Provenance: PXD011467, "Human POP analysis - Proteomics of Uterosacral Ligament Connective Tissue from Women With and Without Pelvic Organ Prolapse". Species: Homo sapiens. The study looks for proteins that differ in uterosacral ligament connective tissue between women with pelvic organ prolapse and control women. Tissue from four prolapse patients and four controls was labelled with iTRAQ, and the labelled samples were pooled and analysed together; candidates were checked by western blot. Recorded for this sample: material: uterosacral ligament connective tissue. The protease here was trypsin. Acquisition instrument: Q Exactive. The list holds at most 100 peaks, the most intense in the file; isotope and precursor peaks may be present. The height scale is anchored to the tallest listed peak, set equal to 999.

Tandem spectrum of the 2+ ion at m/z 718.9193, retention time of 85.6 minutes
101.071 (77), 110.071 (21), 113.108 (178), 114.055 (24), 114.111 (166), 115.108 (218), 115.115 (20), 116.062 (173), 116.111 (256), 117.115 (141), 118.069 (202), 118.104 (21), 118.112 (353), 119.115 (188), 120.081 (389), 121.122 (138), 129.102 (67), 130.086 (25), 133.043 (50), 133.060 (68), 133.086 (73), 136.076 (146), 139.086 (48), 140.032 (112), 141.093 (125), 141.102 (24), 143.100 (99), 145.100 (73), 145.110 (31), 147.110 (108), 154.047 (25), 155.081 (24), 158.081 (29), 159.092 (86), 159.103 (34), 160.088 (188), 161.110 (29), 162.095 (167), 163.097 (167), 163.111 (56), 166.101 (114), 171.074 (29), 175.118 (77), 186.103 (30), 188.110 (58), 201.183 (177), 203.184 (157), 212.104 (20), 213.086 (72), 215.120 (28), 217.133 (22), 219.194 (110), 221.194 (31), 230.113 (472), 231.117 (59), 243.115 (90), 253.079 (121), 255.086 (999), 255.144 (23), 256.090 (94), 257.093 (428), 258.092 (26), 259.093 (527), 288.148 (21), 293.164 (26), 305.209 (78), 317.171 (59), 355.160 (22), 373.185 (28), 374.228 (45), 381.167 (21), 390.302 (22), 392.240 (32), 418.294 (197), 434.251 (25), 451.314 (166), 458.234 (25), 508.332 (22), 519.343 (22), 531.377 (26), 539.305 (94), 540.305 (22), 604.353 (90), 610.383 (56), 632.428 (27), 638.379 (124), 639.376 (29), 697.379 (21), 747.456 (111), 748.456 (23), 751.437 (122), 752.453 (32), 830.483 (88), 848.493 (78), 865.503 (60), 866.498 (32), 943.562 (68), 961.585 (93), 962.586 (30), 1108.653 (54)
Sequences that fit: {"(+304.21)-LTLDTIFVPN": 0.99}
Modifications: an iTRAQ 8-plex tag on the N-terminus; Chemical formula: C60[13C]7H109N14[15N]O19; Monoisotopic mass: 1435.8229 Da; Error: +0.8 ppm; Share of listed intensity explained: 31%; Bonds covered: 9 of 9; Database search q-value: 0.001; Source protein: Non-selective voltage-gated ion channel VDAC3 (VDAC3, Q9Y277); Species: Homo sapiens; Neutral mass: 1435.824 Da; Cleavage: one end was not made by the enzyme; Order not fixed by the main ion series: none
Peak labels: tag reporter at 113.11, tag reporter at 114.11, tag reporter at 115.11, tag reporter at 115.12, tag reporter at 116.11, tag reporter at 117.12, tag reporter at 118.10, tag reporter at 118.11, tag reporter at 119.12, tag reporter at 121.12, y1 at 133.06, y2-H2O at 212.10, y2-NH3 at 213.09, y2 at 230.11, y2 iso1 at 231.12, tag ion at 305.21, a1 at 390.30, b1 at 418.29, b2 at 519.34, b3 at 632.43, b4 at 747.46, b4 iso1 at 748.46, b5-H2O at 830.48, b5 at 848.49, b6 at 961.59, b6 iso1 at 962.59, b7 at 1108.65